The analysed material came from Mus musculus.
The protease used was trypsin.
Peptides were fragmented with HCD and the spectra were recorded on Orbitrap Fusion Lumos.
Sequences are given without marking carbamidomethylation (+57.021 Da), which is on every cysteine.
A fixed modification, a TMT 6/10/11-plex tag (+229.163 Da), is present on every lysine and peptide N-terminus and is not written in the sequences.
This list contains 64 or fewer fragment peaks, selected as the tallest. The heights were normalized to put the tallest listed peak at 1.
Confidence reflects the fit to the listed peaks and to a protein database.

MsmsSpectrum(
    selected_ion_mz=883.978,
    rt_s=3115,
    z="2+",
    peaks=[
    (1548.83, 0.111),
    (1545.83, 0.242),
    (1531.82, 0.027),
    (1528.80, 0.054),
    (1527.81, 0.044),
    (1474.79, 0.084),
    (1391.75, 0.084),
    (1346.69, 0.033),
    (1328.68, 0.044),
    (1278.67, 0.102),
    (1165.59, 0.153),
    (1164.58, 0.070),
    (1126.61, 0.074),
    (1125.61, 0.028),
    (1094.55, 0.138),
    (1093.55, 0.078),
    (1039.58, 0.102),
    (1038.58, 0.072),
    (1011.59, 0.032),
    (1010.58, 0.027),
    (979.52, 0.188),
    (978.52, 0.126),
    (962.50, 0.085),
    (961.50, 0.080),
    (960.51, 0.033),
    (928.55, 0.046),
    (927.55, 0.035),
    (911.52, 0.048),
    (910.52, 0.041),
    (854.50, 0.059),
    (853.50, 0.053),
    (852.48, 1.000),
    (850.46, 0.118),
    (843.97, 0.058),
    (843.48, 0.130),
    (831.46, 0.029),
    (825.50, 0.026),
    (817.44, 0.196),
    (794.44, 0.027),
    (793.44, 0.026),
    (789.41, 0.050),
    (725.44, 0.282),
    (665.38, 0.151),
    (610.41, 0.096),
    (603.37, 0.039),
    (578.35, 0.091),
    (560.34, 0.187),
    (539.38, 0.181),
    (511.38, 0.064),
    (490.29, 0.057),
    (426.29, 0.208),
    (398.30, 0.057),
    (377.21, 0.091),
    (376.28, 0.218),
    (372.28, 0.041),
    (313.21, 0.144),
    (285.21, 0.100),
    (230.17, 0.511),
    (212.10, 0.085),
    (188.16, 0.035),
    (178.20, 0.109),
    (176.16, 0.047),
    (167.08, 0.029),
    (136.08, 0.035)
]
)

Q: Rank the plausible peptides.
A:
1. M(ox)LLADQGQSW(ox)K, probability 0.90

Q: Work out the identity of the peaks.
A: 230.17: tag ion, 376.28: y1, 377.21: b1, 426.29: b2-CH4SO, 490.29: b2, 539.38: b3-CH4SO, 560.34: y2-H2O, 578.35: y2, 603.37: b3, 610.41: b4-CH4SO, 665.38: y3, 725.44: b5-CH4SO, 793.44: y4, 794.44: y4 iso1, 850.46: y5, 853.50: b6-CH4SO, 910.52: b7-CH4SO, 911.52: b7-CH4SO iso1, 960.51: y6-H2O, 961.50: y6-NH3, 962.50: y6-NH3 iso1, 978.52: y6, 1038.58: b8-CH4SO, 1093.55: y7, 1125.61: b9-CH4SO, 1164.58: y8